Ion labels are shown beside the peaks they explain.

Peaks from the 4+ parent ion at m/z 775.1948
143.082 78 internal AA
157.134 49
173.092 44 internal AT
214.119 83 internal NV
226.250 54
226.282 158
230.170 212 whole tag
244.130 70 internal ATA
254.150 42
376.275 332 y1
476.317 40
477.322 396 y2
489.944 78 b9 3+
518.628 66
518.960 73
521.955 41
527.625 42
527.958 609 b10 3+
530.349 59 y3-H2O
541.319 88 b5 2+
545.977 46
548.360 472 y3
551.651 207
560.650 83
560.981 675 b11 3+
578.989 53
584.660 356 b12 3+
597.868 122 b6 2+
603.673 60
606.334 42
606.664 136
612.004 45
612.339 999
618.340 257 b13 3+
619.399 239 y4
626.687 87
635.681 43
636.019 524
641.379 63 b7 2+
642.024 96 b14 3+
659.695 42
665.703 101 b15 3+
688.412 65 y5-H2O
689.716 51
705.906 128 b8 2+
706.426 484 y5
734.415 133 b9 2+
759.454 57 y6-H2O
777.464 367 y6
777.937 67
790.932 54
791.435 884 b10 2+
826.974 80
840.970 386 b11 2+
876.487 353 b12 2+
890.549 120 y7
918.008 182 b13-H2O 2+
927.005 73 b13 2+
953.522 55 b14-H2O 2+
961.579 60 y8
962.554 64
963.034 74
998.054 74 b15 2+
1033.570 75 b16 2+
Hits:
1. (tmt)-K(tmt)VEHEISEGNVATAAAAALASAATK(tmt) - very strong, 99%
Modifications: a TMT 6/10/11-plex tag on the N-terminus, a TMT 6/10/11-plex tag on K1 and a TMT 6/10/11-plex tag on K25
Molecular formula: C126[13C]12H232N33[15N]3O43
Error: +3.7 ppm
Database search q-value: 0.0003
Source protein: SWI/SNF complex subunit SMARCC1 (SMARCC1, Q92922)
Protein positions: 856-880

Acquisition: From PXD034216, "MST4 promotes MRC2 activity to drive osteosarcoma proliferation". This sample is of Homo sapiens origin. Sample details: strain: SaOS-2; material: osteosarcoma cells; tmt mix: MST4 overexpression and empty vector control, three replicates each. The peptides come from proteins digested with trypsin. Instrument: Orbitrap Fusion, HCD.